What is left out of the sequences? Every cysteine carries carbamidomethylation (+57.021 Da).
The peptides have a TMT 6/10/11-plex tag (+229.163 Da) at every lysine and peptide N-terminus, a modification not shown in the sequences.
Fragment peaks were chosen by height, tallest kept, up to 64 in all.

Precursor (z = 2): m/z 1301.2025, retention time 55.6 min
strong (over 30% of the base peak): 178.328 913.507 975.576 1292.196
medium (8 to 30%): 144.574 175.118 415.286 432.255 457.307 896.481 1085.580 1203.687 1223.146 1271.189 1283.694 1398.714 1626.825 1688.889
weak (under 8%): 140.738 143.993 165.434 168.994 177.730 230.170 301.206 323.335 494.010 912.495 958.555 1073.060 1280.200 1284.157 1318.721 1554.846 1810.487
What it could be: {"ARPFPDGLAEDIDKGEVSAR": "90%"}
Chemical formula: C108[13C]8H187N29[15N]2O36
Bonds covered: 8 of 19
From protein: Elongation factor 2 (EEF2, P13639)
Residues: 606-625
Organism: Homo sapiens
Stretches of unproven order: P3-D6, G7-E10, I12-D13, K14-E16, V17-A19
Ion assignments: 175.118 y_1 | 230.170 cleaved tag | 301.206 b_1 | 415.286 int KG | 432.255 y_4 | 457.307 b_2 | 896.481 b_6-NH3 | 913.507 b_6 | 958.555 y_7-NH3 | 975.576 y_7 | 1073.060 y_18^2 | 1085.580 b_16^2 | 1203.687 y_9 | 1283.694 b_10 | 1292.196 precursor-H2O^2 | 1318.721 y_10 | 1398.714 b_11 | 1626.825 b_13 | 1688.889 y_14

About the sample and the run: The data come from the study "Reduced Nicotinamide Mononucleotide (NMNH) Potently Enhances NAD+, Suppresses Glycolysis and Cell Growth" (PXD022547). Organism: Homo sapiens. Enzymatic digestion was performed using trypsin. Instrument: Orbitrap Fusion Lumos; fragmentation: HCD.